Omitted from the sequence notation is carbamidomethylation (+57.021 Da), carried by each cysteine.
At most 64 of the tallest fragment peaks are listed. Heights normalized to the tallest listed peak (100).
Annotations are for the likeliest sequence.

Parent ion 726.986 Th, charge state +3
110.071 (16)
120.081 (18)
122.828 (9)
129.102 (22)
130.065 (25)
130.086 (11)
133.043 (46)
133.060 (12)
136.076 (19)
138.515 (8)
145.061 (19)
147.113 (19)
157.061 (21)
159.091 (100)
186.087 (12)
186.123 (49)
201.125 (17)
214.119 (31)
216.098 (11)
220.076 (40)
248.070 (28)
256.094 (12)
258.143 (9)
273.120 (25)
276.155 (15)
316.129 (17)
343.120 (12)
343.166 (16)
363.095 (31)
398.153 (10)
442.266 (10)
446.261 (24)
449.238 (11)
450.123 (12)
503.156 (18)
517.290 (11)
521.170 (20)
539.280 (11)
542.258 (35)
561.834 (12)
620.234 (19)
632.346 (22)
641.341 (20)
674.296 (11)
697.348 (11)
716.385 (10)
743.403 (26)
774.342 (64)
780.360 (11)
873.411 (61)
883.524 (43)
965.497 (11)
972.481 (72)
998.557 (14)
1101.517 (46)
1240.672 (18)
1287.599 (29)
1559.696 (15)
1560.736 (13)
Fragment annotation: 147.113 (y1 +K); 276.155 (y2 +E); 542.258 (y4 +HE); 774.342 (y6 +TM); 873.411 (y7 +V); 972.481 (y8 +V); 1101.517 (y9 +E); 1287.599 (y10 +W); 1559.696 (y13 +SGQ); 780.360 (y13^2+); 248.070 (b2 +CS); 363.095 (b3 +D); 450.123 (b4 +S); 521.170 (b5 +A); 620.234 (b6 +V); 129.102 (y1-18); 130.086 (y1-17); 258.143 (y2-18); 503.156 (b5-18); 133.043 (a1); 220.076 (a2); 145.061 (internal SG); 186.087 (internal GQ); 201.125 (internal VT); 273.120 (internal SGQ); 316.129 (internal WE); 110.071 (Imm-H); 159.091 (Imm-W)
Match: CSDSAVSGQWEVVTMHEEK
Estimated confidence: 99%
Could also be: nothing close
Formula: C90H139N25O34S2; Monoisotopic mass: 2177.9358 Da; Measured neutral mass: 2177.936 Da

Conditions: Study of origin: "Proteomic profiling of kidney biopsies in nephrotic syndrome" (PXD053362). The biological material was derived from Homo sapiens. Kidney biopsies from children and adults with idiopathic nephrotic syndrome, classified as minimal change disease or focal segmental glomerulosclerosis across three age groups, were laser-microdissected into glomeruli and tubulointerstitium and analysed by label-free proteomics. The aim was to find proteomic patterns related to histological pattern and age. Sample conditions: material: laser-microdissected kidney biopsy tissue (FFPE); clinical group: idiopathic nephrotic syndrome. The protease here was trypsin. Mass spectrometer: Orbitrap Exploris 480. Fragmentation method: HCD.